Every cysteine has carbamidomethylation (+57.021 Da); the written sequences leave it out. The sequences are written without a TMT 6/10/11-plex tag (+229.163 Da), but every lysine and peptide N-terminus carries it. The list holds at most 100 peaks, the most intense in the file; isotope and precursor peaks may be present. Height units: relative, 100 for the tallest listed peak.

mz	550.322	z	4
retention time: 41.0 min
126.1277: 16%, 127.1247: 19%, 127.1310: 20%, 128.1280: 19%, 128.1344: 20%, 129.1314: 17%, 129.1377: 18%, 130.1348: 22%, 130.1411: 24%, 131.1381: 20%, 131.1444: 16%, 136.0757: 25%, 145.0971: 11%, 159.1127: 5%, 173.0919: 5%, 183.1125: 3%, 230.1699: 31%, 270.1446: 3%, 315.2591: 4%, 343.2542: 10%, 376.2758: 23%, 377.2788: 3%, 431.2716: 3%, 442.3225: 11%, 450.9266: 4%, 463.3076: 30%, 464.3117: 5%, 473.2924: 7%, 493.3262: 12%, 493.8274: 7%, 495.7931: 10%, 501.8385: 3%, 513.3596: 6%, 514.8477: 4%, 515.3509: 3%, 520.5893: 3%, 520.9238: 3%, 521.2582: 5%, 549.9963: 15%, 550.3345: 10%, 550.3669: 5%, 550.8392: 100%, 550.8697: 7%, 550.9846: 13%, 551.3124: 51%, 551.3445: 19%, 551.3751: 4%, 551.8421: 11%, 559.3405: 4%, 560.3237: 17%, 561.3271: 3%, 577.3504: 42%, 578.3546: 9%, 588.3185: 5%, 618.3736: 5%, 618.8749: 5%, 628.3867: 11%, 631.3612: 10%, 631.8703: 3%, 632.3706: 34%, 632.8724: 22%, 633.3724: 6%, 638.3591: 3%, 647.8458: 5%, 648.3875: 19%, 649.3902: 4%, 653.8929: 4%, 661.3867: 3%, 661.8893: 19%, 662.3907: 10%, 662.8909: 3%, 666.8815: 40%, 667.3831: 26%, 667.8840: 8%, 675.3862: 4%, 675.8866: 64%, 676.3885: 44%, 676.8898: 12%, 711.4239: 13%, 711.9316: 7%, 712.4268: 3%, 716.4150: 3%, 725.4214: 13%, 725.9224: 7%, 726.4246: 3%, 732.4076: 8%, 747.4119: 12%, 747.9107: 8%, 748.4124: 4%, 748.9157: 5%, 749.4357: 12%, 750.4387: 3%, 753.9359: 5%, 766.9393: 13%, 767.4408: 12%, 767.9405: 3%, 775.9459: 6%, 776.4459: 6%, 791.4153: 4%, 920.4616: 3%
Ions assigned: y1 376.28; y2 463.31; y3 577.35; y4 648.39; y5 749.44; b1 343.25; b2 442.32; b3 513.36; b4 628.39; b5 2+ 493.33; b7 2+ 632.37; b8 2+ 675.89; b9 2+ 725.42; b10 2+ 775.95; y3-H2O 559.34; y3-NH3 560.32; y4-NH3 631.36; y5-NH3 732.41; b8-H2O 2+ 666.88; b9-H2O 2+ 716.42; b10-H2O 2+ 766.94; a1 315.26; internal-TA-CO 145.10; internal-TA 173.09; internal-DK 473.29; internal-DKD 588.32; imm. Y 136.08; cleaved tag 230.17; tag reporter 126.13; tag reporter 127.12; tag reporter 127.13; tag reporter 128.13; tag reporter 128.13; tag reporter 129.13; tag reporter 129.14; tag reporter 130.13; tag reporter 130.14; tag reporter 131.14; tag reporter 131.14; y1 isotope 377.28; y2 isotope 464.31; b5 2+ isotope 493.83; y3-NH3 isotope 561.33; y3 isotope 578.35; b7 2+ isotope 632.87; b7 2+ 2nd isotope 633.37; y4 isotope 649.39; b8-H2O 2+ isotope 667.38; b8-H2O 2+ 2nd isotope 667.88; b8 2+ isotope 676.39; b8 2+ 2nd isotope 676.89; b9 2+ isotope 725.92; b9 2+ 2nd isotope 726.42; y5 isotope 750.44; b10-H2O 2+ isotope 767.44; b10-H2O 2+ 2nd isotope 767.94; b10 2+ isotope 776.45
Putative IDs: {"IVADKDYSVTANSK": "secure"}
Modified residues: only the fixed ones; Matched intensity: 68%; Backbone bonds with an ion: 12 of 13; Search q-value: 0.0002; Source protein: L-lactate dehydrogenase B chain (Ldhb, P16125); Neutral mass: 2197.259 Da; Stretches of unproven order: D6-Y7

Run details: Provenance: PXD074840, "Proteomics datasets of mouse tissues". Taxonomy: Mus musculus. Conditions of this sample: strain: C57BL/6N; sex: male and female mixed in TMT set. Protease: trypsin. Run on Orbitrap Exploris 240, fragmented with HCD.